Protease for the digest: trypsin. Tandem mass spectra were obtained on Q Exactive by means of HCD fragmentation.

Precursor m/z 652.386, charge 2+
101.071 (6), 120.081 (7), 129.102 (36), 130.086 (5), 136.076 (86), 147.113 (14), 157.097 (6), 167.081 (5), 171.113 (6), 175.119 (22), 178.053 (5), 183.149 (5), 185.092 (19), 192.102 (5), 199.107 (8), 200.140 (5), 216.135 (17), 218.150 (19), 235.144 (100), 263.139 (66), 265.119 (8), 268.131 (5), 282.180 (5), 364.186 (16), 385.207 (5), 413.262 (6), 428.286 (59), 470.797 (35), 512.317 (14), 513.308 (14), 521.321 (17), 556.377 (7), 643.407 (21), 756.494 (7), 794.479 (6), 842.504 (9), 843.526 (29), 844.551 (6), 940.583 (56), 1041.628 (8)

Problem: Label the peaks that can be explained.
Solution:
m/z 147.11: y1
m/z 218.15: y2
m/z 428.29: y4
m/z 556.38: y5
m/z 643.41: y6
m/z 756.49: y7
m/z 843.53: y8
m/z 940.58: y9
m/z 470.80: y9^2
m/z 1041.63: y10
m/z 521.32: y10^2
m/z 263.14: b2
m/z 364.19: b3
m/z 129.10: y1-18
m/z 130.09: y1-17
m/z 200.14: y2-18
m/z 413.26: y8-18^2
m/z 512.32: y10-18^2
m/z 235.14: a2
m/z 157.10: internal PS-28
m/z 167.08: internal PS-18
m/z 171.11: internal TP-28
m/z 185.09: internal PS
m/z 199.11: internal TP
m/z 216.14: internal SK
m/z 265.12: internal YT
m/z 282.18: internal PLA
m/z 385.21: internal PSIS
m/z 136.08: imm Y

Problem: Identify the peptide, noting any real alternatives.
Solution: VYTPSISKPLAK
Confidence: firm

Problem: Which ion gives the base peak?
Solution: Identity of m/z 235.144: a2 - the first 2 residues (VY), charge 1+, minus CO.

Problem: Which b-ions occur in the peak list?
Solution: b2 and b3.

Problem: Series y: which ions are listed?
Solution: y1, y2, y4, y5, y6, y7, y8, y9 and y10.

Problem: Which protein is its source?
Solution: Threonylcarbamoyladenosine tRNA methylthiotransferase (CDKAL1, Q5VV42), residues 497 to 508.